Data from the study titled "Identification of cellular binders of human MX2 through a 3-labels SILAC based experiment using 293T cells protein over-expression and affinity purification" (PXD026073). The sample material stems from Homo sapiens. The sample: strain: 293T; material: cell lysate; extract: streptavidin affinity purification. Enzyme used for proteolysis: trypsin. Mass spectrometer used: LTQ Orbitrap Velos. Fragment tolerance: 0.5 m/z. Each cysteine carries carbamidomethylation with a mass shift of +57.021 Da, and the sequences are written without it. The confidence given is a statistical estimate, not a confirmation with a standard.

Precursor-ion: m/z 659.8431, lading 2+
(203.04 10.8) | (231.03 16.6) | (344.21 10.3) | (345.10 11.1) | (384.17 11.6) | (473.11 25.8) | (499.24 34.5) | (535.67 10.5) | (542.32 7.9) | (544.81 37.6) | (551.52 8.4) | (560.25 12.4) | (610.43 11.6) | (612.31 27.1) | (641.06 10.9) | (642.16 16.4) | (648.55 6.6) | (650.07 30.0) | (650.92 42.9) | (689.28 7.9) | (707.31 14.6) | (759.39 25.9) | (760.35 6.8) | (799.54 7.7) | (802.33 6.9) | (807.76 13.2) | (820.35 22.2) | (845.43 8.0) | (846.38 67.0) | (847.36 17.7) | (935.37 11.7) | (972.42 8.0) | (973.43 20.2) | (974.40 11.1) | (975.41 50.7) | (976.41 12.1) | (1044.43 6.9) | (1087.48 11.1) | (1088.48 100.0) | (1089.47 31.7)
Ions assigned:
384.17: y3 +TQK[Label:13C(6)15N(2)]
499.24: y4 +D
612.31: y5 +I
759.39: y6 +F
846.38: y7 +S
975.41: y8 +E
1088.48: y9 +L
544.81: y9 2+
610.43: y10 2+ +M
231.03: b2 +VM
344.21: b3 +L
473.11: b4 +E
560.25: b5 +S
707.31: b6 +F
820.35: b7 +I
935.37: b8 +D
542.32: b5-H2O
689.28: b6-H2O
802.33: b7-H2O
203.04: a2
650.92: p-H2O 2+
760.35: y6 M+1
847.36: y7 M+1
976.41: y8 M+1
1089.47: y9 M+1
Peptide matches: {"VMLESFIDTQK[Label:13C(6)15N(2)]": "near certain, 99%"}
Mods: a heavy SILAC label on K11; Chemical formula: C52[13C]6H95N11[15N]2O19S; Monoisotopic mass: 1317.6730 Da; Explained intensity: 78%; From protein: DNA replication licensing factor MCM2 (MCM2, P49736); Protein positions: 797-807; Protein's organism: Homo sapiens; Neutral mass: 1317.672 Da; Order not fixed by the main ion series: T9-K11